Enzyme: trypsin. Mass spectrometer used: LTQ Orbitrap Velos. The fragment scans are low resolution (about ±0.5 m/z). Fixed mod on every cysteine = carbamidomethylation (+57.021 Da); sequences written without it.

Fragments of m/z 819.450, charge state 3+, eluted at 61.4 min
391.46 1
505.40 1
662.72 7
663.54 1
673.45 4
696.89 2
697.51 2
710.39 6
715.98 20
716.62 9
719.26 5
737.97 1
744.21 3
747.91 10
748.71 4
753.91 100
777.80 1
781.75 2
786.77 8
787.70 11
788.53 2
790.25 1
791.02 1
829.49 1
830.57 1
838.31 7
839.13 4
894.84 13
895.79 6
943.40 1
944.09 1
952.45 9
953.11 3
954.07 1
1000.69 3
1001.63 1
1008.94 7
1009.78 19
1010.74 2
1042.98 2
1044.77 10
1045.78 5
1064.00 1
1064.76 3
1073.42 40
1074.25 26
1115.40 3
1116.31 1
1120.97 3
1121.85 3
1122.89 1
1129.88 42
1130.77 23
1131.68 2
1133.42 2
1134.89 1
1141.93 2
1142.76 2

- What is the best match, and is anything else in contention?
  1) VVIGANDLTHLGQEVEVHTIRR 99%

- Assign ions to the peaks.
  696.89 is y18(3+), 787.70 is y13(2+), 894.84 is y15(2+), 952.45 is y16(2+), 1008.94 is y17(2+), 1009.78 is y8, 1010.74 is y8 iso1, 1044.77 is y18(2+), 1073.42 is y19(2+), 1129.88 is y20(2+)

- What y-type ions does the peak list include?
  y8, y13, y15, y16, y17, y18, y19 and y20.

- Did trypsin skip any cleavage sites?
  No cut occurred after R21, so the count is 1.

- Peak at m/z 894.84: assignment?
  The ion y15(2+) accounts for m/z 894.84: the last 15 residues (LTHLGQEVEVHTIRR), charge 2+.

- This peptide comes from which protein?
  Acrosin (ACRL, A0A8V0Y0N1), residues 107 to 128 (not unique: other genes encoding it, 1).